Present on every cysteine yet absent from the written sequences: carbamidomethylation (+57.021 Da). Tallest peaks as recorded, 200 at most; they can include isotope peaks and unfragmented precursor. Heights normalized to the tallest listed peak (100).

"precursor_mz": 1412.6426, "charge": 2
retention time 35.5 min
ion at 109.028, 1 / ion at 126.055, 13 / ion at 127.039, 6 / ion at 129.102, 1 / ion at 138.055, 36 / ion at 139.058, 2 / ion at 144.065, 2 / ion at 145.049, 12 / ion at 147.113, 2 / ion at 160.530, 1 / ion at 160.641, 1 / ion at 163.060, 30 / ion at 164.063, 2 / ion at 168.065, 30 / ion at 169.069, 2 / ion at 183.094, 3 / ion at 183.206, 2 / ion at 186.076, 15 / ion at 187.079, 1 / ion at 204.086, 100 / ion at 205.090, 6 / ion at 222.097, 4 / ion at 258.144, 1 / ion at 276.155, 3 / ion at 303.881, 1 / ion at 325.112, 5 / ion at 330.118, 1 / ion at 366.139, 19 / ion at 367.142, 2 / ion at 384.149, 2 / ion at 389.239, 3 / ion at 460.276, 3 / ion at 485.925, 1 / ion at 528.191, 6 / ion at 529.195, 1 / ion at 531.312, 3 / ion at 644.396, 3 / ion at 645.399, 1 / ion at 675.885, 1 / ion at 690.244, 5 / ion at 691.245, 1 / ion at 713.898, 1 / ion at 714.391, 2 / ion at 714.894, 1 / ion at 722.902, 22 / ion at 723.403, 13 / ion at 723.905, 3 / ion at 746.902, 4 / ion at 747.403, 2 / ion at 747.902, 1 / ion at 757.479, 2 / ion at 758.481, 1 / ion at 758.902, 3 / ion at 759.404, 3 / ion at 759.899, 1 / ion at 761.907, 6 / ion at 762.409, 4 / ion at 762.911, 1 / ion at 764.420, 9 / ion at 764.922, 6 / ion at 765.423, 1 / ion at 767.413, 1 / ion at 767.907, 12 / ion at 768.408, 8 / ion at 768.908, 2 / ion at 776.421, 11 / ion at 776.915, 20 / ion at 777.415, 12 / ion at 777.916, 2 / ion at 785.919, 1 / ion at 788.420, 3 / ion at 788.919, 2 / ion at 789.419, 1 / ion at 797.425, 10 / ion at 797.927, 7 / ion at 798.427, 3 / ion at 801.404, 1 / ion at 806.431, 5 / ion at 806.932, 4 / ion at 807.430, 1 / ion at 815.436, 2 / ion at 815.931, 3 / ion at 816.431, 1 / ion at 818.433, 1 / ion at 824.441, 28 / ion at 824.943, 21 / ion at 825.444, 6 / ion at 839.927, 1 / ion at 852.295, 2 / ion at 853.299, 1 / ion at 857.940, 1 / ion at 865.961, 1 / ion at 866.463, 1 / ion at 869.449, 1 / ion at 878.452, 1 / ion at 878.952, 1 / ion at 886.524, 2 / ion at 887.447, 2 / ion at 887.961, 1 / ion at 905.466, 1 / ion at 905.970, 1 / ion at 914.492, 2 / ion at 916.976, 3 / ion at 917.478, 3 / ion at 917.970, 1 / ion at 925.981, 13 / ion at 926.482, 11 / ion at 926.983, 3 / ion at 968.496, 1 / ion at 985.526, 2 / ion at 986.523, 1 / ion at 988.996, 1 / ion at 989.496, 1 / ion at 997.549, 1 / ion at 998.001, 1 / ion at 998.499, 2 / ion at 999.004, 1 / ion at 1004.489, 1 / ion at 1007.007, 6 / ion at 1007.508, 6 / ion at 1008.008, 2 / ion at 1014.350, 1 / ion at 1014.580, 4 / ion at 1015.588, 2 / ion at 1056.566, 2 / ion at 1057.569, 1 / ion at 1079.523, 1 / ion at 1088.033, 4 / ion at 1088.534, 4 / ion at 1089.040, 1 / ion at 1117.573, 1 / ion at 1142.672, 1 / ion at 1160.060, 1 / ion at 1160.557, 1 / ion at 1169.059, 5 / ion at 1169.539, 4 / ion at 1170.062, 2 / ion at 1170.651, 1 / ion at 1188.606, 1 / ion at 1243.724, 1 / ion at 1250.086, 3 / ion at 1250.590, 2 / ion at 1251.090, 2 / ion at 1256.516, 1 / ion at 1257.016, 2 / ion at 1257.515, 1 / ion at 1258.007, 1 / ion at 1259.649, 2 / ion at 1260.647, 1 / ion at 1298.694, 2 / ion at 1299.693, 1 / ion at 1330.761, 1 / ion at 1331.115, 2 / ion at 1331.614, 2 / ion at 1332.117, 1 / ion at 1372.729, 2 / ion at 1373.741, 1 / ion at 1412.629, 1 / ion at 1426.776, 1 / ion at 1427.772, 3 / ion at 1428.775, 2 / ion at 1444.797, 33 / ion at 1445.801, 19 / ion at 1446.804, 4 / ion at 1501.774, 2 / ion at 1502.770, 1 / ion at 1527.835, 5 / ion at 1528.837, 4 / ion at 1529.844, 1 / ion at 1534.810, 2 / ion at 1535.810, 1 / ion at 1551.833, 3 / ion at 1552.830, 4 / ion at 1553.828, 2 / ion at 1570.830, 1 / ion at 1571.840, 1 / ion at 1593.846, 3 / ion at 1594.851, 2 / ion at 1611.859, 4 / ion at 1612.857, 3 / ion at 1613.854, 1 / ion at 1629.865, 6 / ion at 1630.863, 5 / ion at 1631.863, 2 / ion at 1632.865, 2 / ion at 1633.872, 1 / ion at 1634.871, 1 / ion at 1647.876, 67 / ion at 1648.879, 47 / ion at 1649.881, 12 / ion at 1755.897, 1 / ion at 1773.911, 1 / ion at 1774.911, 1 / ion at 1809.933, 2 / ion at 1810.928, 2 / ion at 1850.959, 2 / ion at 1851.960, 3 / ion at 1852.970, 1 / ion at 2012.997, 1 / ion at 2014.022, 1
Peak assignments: {"147.113": "y1 +K", "276.155": "y2 +E", "389.239": "y3 +L", "460.276": "y4 +A", "531.312": "y5 +A", "644.396": "y6 +L", "757.479": "y7 +I", "886.524": "y8 +E", "1014.580": "y9 +Q", "1142.672": "y10 +K", "1243.724": "y11 +T", "801.404": "b7", "914.492": "b8 +L", "985.526": "b9 +A", "1056.566": "b10 +A", "1298.694": "b12 +LE", "129.102": "y1-H2O", "258.144": "y2-H2O", "138.055": "HexNAc fragment", "144.065": "HexNAc fragment", "168.065": "HexNAc-2H2O", "186.076": "HexNAc-H2O", "204.086": "HexNAc", "366.139": "HexHexNAc", "528.191": "Hex2HexNAc", "722.902": "Y0 2+", "824.441": "Y1 2+", "925.981": "Y2 2+", "1007.007": "Y3 2+", "1088.033": "Y4 2+", "1169.059": "Y5 2+", "1444.797": "Y0", "1647.876": "Y1", "1850.959": "Y2", "139.058": "HexNAc fragment M+1", "169.069": "HexNAc-2H2O M+1", "187.079": "HexNAc-H2O M+1", "205.090": "HexNAc M+1", "367.142": "HexHexNAc M+1", "529.195": "Hex2HexNAc M+1", "645.399": "y6 M+1", "723.403": "Y0 2+ M+1", "723.905": "Y0 2+ M+2", "758.481": "y7 M+1", "824.943": "Y1 2+ M+1", "825.444": "Y1 2+ M+2", "926.482": "Y2 2+ M+1", "926.983": "Y2 2+ M+2", "986.523": "b9 M+1", "1007.508": "Y3 2+ M+1", "1008.008": "Y3 2+ M+2", "1015.588": "y9 M+1", "1057.569": "b10 M+1", "1088.534": "Y4 2+ M+1", "1089.040": "Y4 2+ M+2", "1299.693": "b12 M+1", "1445.801": "Y0 M+1", "1446.804": "Y0 M+2", "1648.879": "Y1 M+1", "1649.881": "Y1 M+2", "1851.960": "Y2 M+1", "1852.970": "Y2 M+2"}
Peptide: N[+1378.4757]STKQEILAALEK via the M+1 peak 90%
PTMs: an N-glycan of composition HexNAc2Hex6 on N1; Chemical formula: C114H195N19O62; Protein: Prosaposin (PSAP, P07602); Position in protein: 426-438; Residues whose order the peaks leave open: N1-S2

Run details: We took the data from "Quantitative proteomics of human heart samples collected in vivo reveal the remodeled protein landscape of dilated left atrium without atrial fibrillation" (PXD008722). The sample was obtained from Homo sapiens. Experimental condition: material: right atrium biopsy; clinical group: mitral valve regurgitation; fraction: 4. The peptides result from digestion with trypsin. Run on Q Exactive, fragmented with HCD.